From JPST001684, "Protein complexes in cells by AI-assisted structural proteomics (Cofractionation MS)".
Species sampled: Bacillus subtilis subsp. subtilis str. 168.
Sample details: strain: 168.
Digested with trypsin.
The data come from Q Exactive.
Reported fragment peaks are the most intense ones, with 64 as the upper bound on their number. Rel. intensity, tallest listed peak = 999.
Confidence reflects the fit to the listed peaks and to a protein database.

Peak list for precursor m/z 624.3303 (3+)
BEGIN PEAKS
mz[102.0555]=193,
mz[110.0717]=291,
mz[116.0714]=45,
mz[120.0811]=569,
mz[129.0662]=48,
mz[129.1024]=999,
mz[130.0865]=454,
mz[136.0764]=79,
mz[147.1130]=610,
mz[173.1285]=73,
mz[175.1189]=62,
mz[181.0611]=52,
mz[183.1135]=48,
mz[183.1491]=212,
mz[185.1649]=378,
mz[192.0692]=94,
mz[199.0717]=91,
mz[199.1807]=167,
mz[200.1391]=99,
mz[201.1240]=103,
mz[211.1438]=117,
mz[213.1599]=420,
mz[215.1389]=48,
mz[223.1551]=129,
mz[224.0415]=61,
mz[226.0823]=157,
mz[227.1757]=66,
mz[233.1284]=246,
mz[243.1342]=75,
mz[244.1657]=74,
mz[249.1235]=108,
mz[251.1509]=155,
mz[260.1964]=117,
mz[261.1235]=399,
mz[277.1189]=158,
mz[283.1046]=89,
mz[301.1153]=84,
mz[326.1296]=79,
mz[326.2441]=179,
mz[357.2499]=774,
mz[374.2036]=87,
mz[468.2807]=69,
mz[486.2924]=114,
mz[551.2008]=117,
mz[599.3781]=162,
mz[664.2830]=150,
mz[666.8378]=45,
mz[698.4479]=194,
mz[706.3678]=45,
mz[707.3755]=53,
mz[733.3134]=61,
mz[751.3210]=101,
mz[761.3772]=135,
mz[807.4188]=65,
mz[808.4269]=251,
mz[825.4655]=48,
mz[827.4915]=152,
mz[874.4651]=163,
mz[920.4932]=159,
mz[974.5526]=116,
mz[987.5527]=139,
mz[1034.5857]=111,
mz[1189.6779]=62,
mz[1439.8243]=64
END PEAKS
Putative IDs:
- ENGMHISKFEVLEPLK, 0.99
PTMs: none; Precursor mass error: +1.7 ppm; Share of listed intensity explained: 71%; From protein: Agmatinase (speB, P70999); Protein positions: 185-200; Protein's organism: Bacillus subtilis; Measured neutral mass: 1869.969 Da; Order not fixed by the main ion series: E1-G3, H5-I6, S7-K8
Marked peaks: [(102.0555, "a1"), (110.0717, "imm H"), (120.0811, "imm F"), (129.1024, "y1-H2O"), (130.0865, "y1-NH3"), (147.1130, "y1"), (173.1285, "int(IS-CO)"), (183.1135, "int(IS-H2O)"), (183.1491, "int(PL-CO)"), (185.1649, "int(VL-CO)"), (201.1240, "int(IS)"), (211.1438, "int(PL)"), (213.1599, "int(VL)"), (215.1389, "int(LE-CO)"), (223.1551, "int(HI-CO)"), (226.0823, "b2-H2O"), (243.1342, "int(LE)"), (249.1235, "int(FE-CO)"), (251.1509, "int(HI)"), (260.1964, "y2"), (277.1189, "int(FE)"), (283.1046, "b3-H2O"), (301.1153, "b3"), (326.1296, "int(GMH)"), (357.2499, "y3"), (468.2807, "y4-H2O"), (486.2924, "y4"), (551.2008, "b5-H2O"), (599.3781, "y5"), (664.2830, "b6-H2O"), (698.4479, "y6"), (751.3210, "b7-H2O"), (827.4915, "y7"), (974.5526, "y8"), (1189.6779, "y10"), (1439.8243, "y12")]